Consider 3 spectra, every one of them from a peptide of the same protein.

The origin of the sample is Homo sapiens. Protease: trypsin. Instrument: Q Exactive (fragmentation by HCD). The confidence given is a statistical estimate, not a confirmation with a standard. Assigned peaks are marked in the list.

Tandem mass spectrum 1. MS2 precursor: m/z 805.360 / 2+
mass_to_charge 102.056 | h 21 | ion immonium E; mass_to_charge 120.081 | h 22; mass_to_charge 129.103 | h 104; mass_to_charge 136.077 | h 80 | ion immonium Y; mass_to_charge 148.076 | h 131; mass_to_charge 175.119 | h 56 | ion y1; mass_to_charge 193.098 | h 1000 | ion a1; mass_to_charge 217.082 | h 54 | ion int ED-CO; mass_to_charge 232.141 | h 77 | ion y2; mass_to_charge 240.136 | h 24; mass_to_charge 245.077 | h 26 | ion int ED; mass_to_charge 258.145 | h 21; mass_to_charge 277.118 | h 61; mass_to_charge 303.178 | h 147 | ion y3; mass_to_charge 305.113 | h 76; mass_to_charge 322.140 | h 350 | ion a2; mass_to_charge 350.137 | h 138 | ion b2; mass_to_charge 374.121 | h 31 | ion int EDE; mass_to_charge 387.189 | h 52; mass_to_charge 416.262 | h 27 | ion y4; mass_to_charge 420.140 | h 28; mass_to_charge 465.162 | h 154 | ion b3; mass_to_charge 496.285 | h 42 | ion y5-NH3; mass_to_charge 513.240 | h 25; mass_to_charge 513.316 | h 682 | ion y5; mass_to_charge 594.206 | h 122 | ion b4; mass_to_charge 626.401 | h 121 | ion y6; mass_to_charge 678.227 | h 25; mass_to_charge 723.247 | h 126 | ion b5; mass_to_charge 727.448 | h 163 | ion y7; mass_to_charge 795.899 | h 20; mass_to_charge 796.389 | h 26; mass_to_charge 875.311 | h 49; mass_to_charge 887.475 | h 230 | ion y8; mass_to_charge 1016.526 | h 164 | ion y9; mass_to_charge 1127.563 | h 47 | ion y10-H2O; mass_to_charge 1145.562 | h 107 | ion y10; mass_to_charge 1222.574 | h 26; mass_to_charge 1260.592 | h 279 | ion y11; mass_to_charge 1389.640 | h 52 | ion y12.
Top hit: [Carbamidomethyl]-YEDEEC[Carbamidomethyl]TLPIAGR, probability 90%

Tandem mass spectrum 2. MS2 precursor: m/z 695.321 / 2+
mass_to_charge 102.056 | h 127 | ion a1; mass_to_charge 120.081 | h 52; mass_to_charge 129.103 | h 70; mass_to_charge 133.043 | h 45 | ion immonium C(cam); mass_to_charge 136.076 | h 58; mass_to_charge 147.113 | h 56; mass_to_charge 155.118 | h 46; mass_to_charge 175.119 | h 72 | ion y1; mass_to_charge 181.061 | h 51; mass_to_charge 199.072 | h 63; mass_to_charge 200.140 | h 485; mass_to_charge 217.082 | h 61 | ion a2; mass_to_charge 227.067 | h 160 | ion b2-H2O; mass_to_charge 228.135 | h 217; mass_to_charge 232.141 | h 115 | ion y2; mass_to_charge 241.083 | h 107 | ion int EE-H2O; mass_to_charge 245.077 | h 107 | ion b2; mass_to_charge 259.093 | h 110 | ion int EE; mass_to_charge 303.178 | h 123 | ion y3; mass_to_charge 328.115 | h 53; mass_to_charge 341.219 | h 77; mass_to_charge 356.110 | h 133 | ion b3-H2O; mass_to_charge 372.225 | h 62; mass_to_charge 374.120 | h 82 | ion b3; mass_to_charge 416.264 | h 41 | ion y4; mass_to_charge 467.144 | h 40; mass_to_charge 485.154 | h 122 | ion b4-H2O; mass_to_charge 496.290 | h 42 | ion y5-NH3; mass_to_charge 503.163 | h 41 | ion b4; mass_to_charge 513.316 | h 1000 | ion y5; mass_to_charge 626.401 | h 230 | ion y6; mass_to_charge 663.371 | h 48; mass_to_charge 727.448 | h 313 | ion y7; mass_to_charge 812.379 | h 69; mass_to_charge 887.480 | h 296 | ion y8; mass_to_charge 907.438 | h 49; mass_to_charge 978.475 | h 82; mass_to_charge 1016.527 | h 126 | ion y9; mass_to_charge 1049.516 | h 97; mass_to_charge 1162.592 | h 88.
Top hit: EDEEC[Carbamidomethyl]TLPIAGR, probability 99%

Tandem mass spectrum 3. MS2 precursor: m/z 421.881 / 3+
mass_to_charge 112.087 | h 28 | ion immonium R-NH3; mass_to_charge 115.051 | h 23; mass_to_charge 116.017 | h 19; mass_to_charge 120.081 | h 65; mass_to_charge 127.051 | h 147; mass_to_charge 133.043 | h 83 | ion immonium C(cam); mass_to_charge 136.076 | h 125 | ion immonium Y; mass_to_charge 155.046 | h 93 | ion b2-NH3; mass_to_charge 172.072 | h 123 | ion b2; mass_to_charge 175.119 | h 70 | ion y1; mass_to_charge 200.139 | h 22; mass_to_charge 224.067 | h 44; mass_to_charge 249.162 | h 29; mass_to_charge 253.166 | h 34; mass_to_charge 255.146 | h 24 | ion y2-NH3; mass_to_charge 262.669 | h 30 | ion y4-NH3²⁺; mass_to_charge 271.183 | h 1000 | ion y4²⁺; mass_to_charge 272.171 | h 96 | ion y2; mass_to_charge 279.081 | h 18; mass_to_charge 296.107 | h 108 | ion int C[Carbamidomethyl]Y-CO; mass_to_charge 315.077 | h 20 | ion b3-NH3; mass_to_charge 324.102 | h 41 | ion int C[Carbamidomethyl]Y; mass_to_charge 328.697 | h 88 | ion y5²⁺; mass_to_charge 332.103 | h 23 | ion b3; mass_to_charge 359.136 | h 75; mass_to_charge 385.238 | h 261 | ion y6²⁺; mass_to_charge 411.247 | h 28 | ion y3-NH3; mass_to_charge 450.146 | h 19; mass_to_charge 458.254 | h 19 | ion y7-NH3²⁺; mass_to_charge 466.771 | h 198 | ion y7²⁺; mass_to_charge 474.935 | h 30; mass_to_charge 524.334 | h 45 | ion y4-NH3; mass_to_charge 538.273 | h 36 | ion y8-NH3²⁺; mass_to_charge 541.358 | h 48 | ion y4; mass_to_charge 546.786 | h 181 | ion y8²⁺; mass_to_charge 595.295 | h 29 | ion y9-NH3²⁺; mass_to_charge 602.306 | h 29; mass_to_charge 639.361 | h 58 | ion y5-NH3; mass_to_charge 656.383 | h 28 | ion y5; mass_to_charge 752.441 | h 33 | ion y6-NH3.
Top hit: GNC[Carbamidomethyl]YLDIRPR, probability 99%

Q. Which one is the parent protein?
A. Fibrillin-1 (FBN1, P35555).